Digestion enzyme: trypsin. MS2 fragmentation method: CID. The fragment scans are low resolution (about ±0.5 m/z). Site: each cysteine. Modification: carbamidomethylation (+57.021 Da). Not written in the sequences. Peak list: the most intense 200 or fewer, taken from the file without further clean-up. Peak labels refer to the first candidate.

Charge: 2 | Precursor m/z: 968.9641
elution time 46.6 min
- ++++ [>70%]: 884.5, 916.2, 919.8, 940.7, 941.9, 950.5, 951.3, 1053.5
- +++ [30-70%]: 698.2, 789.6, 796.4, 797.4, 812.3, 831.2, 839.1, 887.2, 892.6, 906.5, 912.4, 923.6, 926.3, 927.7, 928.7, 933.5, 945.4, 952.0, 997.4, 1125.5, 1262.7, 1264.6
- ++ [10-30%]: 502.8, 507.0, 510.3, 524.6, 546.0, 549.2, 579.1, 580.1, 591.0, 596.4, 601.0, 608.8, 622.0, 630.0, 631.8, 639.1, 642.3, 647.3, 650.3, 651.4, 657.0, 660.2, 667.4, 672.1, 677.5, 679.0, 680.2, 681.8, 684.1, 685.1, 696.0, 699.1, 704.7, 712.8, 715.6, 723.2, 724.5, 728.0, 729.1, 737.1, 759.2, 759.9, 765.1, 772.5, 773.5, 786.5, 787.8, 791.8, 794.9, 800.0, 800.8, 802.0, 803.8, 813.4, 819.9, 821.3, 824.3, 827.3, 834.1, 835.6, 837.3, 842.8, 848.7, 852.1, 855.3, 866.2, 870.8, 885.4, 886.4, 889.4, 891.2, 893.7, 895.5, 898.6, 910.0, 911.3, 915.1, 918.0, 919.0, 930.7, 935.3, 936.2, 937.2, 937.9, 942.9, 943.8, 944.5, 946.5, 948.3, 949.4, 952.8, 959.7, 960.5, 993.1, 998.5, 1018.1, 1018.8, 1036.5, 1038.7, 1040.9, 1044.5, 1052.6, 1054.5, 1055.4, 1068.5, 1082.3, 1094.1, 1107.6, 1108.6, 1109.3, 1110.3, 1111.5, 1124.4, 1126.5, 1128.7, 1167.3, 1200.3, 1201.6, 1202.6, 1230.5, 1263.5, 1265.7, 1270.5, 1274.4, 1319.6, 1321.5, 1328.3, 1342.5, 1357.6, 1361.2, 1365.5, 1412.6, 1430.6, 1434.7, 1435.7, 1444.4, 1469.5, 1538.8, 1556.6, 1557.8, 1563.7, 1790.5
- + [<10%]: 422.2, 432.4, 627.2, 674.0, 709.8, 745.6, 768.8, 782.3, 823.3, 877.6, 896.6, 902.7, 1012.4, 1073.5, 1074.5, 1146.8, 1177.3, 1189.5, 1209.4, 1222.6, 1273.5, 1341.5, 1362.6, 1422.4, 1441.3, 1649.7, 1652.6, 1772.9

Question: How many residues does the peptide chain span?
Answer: Residues: 17.

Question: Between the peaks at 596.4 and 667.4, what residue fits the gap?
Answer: Observed 71.0, residue mass 71.0, matched to alanine (A).

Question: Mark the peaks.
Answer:
596.4,y5
667.4,y6
827.3,y7
884.5,y8
997.4,y9
1125.5,y10
1262.7,y11
1319.6,y12
1434.7,y13
1563.7,y14
839.1,y15^2
912.4,y16^2
812.3,b7
1053.5,b9
1270.5,b11
1341.5,b12
1469.5,b13
1556.6,b14
647.3,a6
813.4,b7 iso1
885.4,y8 iso1
998.5,y9 iso1
1054.5,b9 iso1
1126.5,y10 iso1
1263.5,y11 iso1
1435.7,y13 iso1

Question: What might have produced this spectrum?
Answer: IFLEDGHQIGCAQSYAK
How sure: 0.99

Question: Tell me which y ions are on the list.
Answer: y5, y6, y7, y8, y9, y10, y11, y12, y13, y14, y15 and y16.

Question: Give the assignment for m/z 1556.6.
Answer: The peak at m/z 1556.6 belongs to b14, i.e. the first 14 residues (IFLEDGHQIGCAQS), charge 1+.